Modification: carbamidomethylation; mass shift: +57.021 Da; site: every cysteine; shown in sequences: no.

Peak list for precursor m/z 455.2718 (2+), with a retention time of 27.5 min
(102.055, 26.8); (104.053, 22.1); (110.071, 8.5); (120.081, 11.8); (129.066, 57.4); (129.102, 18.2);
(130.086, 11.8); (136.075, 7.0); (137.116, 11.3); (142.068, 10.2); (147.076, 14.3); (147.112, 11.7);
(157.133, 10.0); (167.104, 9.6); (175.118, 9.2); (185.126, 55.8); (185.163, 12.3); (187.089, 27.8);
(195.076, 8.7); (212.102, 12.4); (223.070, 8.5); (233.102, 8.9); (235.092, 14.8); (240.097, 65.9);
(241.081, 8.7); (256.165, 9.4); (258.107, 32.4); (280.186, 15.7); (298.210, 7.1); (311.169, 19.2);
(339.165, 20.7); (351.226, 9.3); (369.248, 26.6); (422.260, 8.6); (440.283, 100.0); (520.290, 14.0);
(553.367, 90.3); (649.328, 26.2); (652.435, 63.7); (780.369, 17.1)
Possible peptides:
- EQVIAALR[Label:13C(6)15N(4)] (99%)
Mods: a heavy SILAC label on R8
Elemental formula: C33[13C]6H70N8[15N]4O12
Monoisotopic mass: 908.5319 Da
Precursor mass error: -3.1 ppm
Matched intensity: 55%
Cleavages seen: 6 of 7
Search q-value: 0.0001
Observed mass: 908.529 Da
Residues the ladder does not order: E1-Q2
Peak identities:
  102.055 a1
  185.126 y1
  240.097 b2-H2O
  241.081 b2-NH3
  256.165 int IAA
  258.107 b2
  298.210 y2
  339.165 b3-H2O
  369.248 y3
  440.283 y4
  553.367 y5
  652.435 y6

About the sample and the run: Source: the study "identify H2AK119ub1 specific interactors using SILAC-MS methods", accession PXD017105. The specimen is from Homo sapiens. Experimental condition: strain: HEK293T; material: nuclear extract pull-down; extract: mononucleosome pull-down, in-gel digest; bait: H2AK119ub1 mononucleosome and unmodified H2A mononucleosome mixed. The protease here was trypsin. Which instrument and fragmentation? Q Exactive and HCD.